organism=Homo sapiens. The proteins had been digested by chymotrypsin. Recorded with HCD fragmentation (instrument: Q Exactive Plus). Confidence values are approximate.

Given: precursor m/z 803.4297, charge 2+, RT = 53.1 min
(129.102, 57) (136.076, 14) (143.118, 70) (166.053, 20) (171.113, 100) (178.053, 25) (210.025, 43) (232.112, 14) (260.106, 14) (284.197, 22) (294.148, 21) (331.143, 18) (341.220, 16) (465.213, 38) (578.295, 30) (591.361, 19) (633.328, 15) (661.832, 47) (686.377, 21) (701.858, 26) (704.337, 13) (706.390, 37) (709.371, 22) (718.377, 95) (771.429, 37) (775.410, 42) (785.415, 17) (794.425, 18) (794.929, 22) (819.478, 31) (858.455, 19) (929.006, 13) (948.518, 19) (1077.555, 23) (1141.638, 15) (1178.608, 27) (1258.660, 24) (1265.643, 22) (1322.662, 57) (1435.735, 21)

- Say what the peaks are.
  166.053 -> y1, 294.148 -> y2, 465.213 -> y4, 578.295 -> y5, 706.390 -> y6, 819.478 -> y7, 948.518 -> y8, 1077.555 -> y9, 1178.608 -> y10, 1265.643 -> y11, 633.328 -> y11++, 1322.662 -> y12, 661.832 -> y12++, 1435.735 -> y13, 718.377 -> y13++, 171.113 -> b2, 284.197 -> b3, 341.220 -> b4, 1141.638 -> b11, 1258.660 -> y12-CH4SO, 686.377 -> y13-CH4SO++, 709.371 -> y13-H2O++, 143.118 -> a2, 771.429 -> precursor-CH4SO++, 794.425 -> precursor-H2O++, 794.929 -> precursor-H2O++ M+1

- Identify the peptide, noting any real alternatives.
  AVIGSTEELKIGNKM(+15.99)
Estimated probability: 99%

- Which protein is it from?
  Septin-6 (SEPTIN6, Q14141), residues 236 to 250.